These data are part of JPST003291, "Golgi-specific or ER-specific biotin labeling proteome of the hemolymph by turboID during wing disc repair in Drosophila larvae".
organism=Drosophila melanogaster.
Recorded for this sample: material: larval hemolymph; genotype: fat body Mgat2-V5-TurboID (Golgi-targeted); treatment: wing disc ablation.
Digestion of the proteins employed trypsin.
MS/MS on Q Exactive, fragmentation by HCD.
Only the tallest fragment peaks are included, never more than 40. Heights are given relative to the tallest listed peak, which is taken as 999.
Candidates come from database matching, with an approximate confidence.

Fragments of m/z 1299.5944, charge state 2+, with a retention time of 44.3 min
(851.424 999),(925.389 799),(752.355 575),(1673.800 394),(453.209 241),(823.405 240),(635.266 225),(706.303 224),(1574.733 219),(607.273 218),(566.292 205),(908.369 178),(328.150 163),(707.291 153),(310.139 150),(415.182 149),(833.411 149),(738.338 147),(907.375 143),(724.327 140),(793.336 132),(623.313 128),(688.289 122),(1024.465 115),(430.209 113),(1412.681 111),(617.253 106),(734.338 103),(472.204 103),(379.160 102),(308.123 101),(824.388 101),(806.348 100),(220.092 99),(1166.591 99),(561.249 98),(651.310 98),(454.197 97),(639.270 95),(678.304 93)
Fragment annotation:
b8: 851.424
y9: 925.389
b7: 752.355
b15: 1673.800
b4: 453.209
internal PTESGY: 635.266
b14: 1574.733
b5: 566.292
y9-NH3: 908.369
internal PTE: 328.150
internal PTE-H2O: 310.139
internal DLGE: 415.182
b8-H2O: 833.411
y9-H2O: 907.375
b6: 623.313
y10: 1024.465
internal PAFN: 430.209
b7-H2O: 734.338
internal PTESG: 472.204
internal SGYA: 379.160
internal SGY: 308.123
y2: 220.092
b11: 1166.591
internal PAFNM: 561.249
y4: 454.197
Possible identities: {"LSHDLGEVPAFNMYVPTESGYASN": "90%"}
Modifications: none
Calculated monoisotopic mass: 2597.1744 Da
Precursor error: -0.1 ppm
Share of listed intensity explained: 73%
Cleavages seen: 10 of 23
From protein: Larval serum protein 2 (Lsp2, Q24388)
Location: 275-298